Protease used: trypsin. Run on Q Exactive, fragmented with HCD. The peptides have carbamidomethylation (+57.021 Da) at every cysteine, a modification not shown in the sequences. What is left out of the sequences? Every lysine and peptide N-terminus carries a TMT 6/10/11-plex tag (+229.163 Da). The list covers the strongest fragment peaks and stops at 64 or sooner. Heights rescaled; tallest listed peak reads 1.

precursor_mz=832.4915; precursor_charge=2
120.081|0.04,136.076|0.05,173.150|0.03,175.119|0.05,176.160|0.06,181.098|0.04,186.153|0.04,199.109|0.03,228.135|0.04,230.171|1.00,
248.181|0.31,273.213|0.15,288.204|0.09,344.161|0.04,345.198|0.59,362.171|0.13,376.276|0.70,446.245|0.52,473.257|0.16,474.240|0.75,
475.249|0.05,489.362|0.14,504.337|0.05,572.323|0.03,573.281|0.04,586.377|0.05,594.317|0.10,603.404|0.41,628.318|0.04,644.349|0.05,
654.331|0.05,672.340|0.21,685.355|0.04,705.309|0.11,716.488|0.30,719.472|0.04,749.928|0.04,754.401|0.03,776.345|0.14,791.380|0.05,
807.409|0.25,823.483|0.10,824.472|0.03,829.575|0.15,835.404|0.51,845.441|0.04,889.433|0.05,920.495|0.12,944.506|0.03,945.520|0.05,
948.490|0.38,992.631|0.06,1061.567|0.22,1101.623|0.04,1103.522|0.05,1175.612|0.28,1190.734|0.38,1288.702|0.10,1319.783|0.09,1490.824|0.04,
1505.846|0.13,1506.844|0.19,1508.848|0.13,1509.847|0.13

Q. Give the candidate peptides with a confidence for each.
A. DEPTYILNIK
Match probability: 90%
Next best: none in contention

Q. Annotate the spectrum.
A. 376.276 y1 +K, 489.362 y2 +I, 603.404 y3 +N, 716.488 y4 +L, 829.575 y5 +I, 992.631 y6 +Y, 1190.734 y8 +PT, 1319.783 y9 +E, 345.198 b1 +D, 474.240 b2 +E, 672.340 b4 +PT, 835.404 b5 +Y, 948.490 b6 +I, 1061.567 b7 +L, 1175.612 b8 +N, 1288.702 b9 +I, 586.377 y3-NH3, 654.331 b4-H2O, 446.245 a2, 644.349 a4, 807.409 a5, 920.495 a6, 823.483 precursor-H2O²⁺, 181.098 internal PT-H2O, 199.109 internal PT, 228.135 internal LN, 344.161 internal PTY-H2O, 362.171 internal PTY, 136.076 Imm-Y, 230.171 tag ion

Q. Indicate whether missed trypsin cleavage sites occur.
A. No missed cleavages.

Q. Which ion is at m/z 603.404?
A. The peak at m/z 603.404 is y3: the last 3 residues (NIK), charge 1+.

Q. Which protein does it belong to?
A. Apolipoprotein B-100 (APOB, P04114), residues 148 to 157.

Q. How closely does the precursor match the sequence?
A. Since the calculated m/z is 832.4872, the error works out to +5.2 ppm.